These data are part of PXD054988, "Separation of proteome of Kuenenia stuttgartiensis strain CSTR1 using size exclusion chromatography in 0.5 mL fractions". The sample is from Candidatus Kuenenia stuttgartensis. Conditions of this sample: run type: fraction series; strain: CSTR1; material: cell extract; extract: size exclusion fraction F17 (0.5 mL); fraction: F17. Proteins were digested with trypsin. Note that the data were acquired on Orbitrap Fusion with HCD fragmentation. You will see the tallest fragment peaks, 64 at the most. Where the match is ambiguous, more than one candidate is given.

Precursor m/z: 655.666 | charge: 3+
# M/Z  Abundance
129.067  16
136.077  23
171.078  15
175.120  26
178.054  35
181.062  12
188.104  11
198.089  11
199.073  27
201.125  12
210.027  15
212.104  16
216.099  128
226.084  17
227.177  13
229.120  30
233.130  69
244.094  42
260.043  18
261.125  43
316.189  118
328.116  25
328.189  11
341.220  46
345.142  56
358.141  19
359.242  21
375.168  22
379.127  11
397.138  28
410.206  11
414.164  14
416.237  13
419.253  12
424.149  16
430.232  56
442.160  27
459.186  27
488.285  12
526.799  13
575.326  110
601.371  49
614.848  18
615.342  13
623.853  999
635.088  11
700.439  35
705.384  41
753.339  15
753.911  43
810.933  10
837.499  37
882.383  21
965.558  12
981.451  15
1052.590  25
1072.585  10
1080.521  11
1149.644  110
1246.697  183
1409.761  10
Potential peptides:
1. TNENPYPPSQHVLEAIR | confident
Modifications: none; Theoretical neutral mass: 1963.9752 Da; Explained intensity: 81%; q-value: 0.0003; Species: Kuenenia stuttgartiensis; Observed mass: 1963.976 Da; Specificity: one end was not made by the enzyme
Ion assignments: {"136.077": "Y immonium", "175.120": "y1", "188.104": "a2", "198.089": "b2-H2O", "199.073": "b2-NH3", "212.104": "internal-NP", "216.099": "b2", "226.084": "internal-NE-H2O", "233.130": "internal-PY-CO", "244.094": "internal-NE", "261.125": "internal-PY", "328.116": "b3-NH3", "345.142": "b3", "358.141": "internal-NEN", "359.242": "y3", "375.168": "internal-NPY", "410.206": "internal-PPSQ", "419.253": "y7 2+", "442.160": "b4-NH3", "459.186": "b4", "488.285": "y4", "526.799": "y9 2+", "575.326": "y10 2+", "601.371": "y5", "614.848": "y11-H2O 2+", "615.342": "y11-NH3 2+", "623.853": "y11 2+", "700.439": "y6", "705.384": "y12 2+", "753.911": "y13 2+", "810.933": "y14 2+", "837.499": "y7", "965.558": "y8", "1052.590": "y9", "1149.644": "y10", "1246.697": "y11", "1409.761": "y12"}